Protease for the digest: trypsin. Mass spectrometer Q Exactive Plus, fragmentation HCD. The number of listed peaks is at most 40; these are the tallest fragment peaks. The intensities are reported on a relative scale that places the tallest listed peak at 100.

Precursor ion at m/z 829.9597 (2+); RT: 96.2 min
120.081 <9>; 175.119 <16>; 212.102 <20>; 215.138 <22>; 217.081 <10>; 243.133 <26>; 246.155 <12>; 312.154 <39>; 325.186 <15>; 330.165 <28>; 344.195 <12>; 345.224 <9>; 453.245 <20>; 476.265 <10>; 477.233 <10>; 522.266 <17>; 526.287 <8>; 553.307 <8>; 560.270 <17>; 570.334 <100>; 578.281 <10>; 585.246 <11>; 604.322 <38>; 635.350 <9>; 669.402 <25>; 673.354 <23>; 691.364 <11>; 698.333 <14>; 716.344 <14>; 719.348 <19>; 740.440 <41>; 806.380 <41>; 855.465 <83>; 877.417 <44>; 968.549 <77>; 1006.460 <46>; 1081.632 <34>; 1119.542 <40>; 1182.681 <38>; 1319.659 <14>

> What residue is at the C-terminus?
Arginine (R).

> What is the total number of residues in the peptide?
Residue count: 15.

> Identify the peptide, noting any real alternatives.
DTLFTLIDAVPAQVR
Estimated probability: 0.99

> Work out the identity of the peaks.
* 175.119 = y1 +R
* 570.334 = y5
* 669.402 = y6 +V
* 740.440 = y7 +A
* 855.465 = y8 +D
* 968.549 = y9 +I
* 1081.632 = y10 +L
* 1182.681 = y11 +T
* 217.081 = b2 +DT
* 330.165 = b3 +L
* 477.233 = b4 +F
* 578.281 = b5 +T
* 691.364 = b6 +L
* 553.307 = y5-17
* 476.265 = y9-17^2
* 312.154 = b3-18
* 560.270 = b5-18
* 673.354 = b6-18
* 215.138 = internal TL
* 120.081 = immonium F
Probably mixed in: IESADSIPNLQSILEASDGAMVAR (3+), giving b2 243.133, y2 246.155, y3 345.224, y6 604.322, b7 716.344, y7 719.348, y8 806.380, y9 877.417, y10 1006.460, y11 1119.542, y13 1319.659